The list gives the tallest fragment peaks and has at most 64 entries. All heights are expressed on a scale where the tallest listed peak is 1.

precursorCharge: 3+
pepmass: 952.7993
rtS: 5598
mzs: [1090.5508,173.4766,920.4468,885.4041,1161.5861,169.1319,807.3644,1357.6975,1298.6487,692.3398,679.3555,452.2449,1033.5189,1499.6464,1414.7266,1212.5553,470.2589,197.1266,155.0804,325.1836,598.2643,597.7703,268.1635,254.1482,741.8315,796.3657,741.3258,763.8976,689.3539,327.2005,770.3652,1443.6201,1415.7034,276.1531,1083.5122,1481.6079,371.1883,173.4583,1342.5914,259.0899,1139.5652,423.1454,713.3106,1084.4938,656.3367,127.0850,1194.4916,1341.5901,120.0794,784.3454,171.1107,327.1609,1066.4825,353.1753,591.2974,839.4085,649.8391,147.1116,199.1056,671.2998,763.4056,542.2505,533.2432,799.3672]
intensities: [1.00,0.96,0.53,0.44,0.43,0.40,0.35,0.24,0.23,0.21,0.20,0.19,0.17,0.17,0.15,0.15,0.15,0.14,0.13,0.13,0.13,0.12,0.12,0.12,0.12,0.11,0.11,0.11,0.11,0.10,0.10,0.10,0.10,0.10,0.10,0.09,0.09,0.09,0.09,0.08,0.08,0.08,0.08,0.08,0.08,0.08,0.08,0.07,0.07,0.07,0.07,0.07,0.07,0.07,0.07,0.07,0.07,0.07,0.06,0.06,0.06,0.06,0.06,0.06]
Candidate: TPATVWNDPTEETGPVAGILDTDSLEK
Certainty: 0.99
Monoisotopic mass: 2855.3713 Da
Precursor mass error: +1.7 ppm
Matched intensity: 65%
Backbone bonds with an ion: 20 of 26
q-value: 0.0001
Observed mass: 2855.376 Da
Order not fixed by the main ion series: T1-P2, A3-T4, P9-T10, P15-V16, D23-L25
Explained peaks: 1090.5508 -> y10, 920.4468 -> y8, 885.4041 -> b8, 1161.5861 -> y11, 169.1319 -> int(PV-28), 807.3644 -> y7, 1357.6975 -> y13, 692.3398 -> y6, 679.3555 -> y13^2, 452.2449 -> b5-18, 1033.5189 -> y9, 1499.6464 -> b14, 1414.7266 -> y14, 1212.5553 -> b11, 470.2589 -> b5, 197.1266 -> int(PV), 155.0804 -> int(GP), 325.1836 -> int(GPVA), 268.1635 -> int(PVA), 254.1482 -> int(GPV), 770.3652 -> b7, 276.1531 -> y2, 1083.5122 -> b10, 371.1883 -> b4, 1342.5914 -> b12 isotope, 259.0899 -> int(EE), 656.3367 -> b6, 127.0850 -> int(GP-28), 1341.5901 -> b12, 171.1107 -> a2, 1066.4825 -> b10-17, 353.1753 -> b4-18, 591.2974 -> y5, 147.1116 -> y1, 199.1056 -> b2

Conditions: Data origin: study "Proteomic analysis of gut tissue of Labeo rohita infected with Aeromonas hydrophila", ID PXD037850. The material is from Labeo rohita. Recorded for this sample: material: intestine tissue; treatment: vehicle (PBS injection); time: 48 hours post infection. Proteolytic enzyme: trypsin. Mass spectrometer Orbitrap Fusion, fragmentation HCD.